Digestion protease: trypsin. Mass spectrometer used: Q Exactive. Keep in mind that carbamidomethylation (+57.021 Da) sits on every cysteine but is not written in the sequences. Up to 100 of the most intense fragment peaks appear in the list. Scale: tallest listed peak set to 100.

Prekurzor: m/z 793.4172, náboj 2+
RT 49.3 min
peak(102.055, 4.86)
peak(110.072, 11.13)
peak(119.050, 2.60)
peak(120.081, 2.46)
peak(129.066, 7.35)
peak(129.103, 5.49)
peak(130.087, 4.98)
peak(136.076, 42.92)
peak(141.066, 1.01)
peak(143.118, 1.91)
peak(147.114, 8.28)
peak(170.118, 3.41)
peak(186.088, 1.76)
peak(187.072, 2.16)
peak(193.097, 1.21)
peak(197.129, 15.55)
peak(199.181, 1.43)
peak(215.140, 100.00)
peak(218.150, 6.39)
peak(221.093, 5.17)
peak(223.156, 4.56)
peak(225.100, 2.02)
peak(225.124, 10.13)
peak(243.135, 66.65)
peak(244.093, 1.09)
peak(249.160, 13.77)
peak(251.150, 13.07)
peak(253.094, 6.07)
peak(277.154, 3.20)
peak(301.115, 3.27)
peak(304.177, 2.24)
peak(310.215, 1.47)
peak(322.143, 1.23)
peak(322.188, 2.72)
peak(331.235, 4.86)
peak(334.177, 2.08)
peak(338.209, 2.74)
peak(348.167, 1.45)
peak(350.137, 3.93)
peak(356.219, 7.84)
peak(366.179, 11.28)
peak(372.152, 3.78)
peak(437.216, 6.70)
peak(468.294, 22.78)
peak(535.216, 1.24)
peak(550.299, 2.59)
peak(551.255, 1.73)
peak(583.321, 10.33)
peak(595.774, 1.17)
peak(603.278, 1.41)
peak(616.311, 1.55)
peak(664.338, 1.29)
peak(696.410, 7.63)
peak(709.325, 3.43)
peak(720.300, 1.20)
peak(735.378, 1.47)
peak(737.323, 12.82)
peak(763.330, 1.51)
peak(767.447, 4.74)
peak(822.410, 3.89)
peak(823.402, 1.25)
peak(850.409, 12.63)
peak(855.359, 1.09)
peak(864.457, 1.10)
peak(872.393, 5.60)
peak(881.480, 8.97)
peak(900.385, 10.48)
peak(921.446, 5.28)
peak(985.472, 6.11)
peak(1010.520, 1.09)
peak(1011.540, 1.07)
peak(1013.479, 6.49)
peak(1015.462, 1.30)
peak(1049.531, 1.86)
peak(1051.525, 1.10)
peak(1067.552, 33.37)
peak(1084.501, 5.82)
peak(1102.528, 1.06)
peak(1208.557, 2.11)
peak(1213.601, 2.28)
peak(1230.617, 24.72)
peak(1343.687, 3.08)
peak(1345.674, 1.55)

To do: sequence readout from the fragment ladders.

The 2+ precursor ion, m/z 793.4172, has neutral mass 1584.820 Da.

The y ions, taken from the C-terminus, build up from water plus a proton (19.018):
y1 147.114: +128.096 = K
y2 218.150: +71.036 = A
y3 331.235: +113.085 = L/I
y4 468.294: +137.059 = H
y5 583.321: +115.027 = D
y6 696.410: +113.089 = L/I
y7 767.447: +71.037 = A
y8 881.480: +114.033 = N
y9 1010.520: +129.040 = E
y10 1067.552: +57.032 = G
y11 1230.617: +163.065 = Y
y12 1343.687: +113.070 = L/I
The gap from the last y ion to the whole peptide (MH+) is 242.14, which corresponds to a gap (could be E + L/I, or K + N, in either order)

Series: b; read from: N-terminus; start: a proton (1.007):
b2 243.135: +242.128 = a gap (could be E + L/I, or K + N, in either order)
b3 356.219: +113.084 = L/I

Sequence with mass gaps: [gap 242.128]LYGENALDHLAK. Each L may be isoleucine.

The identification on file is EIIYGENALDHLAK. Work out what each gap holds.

The gap of 242.128 is EI, calculated 242.127.
Whole peptide: calculated 1584.815 Da, measured 1584.820.

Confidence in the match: confident
Labelled peaks:
- 102.055: a1
- 110.072: imm H
- 129.103: y1-H2O
- 130.087: y1-NH3
- 136.076: imm Y
- 147.114: y1
- 186.088: internal-NA
- 187.072: internal-GE
- 193.097: internal-YG-CO
- 215.140: a2
- 218.150: y2
- 221.093: internal-YG
- 223.156: internal-HL-CO
- 225.100: internal-DH-CO
- 225.124: b2-H2O
- 243.135: b2
- 244.093: internal-EN
- 249.160: internal-IY-CO
- 251.150: internal-HL
- 253.094: internal-DH
- 277.154: internal-IY
- 301.115: internal-GEN
- 322.188: internal-HLA
- 331.235: y3
- 334.177: internal-IYG
- 338.209: b3-H2O
- 350.137: internal-YGE
- 356.219: b3
- 366.179: internal-LDH
- 372.152: internal-GENA
- 437.216: internal-ALDH
- 468.294: y4
- 583.321: y5
- 696.410: y6
- 767.447: y7
- 864.457: y8-NH3
- 881.480: y8
- 1010.520: y9
- 1049.531: y10-H2O
- 1067.552: y10
- 1213.601: y11-NH3
- 1230.617: y11
- 1343.687: y12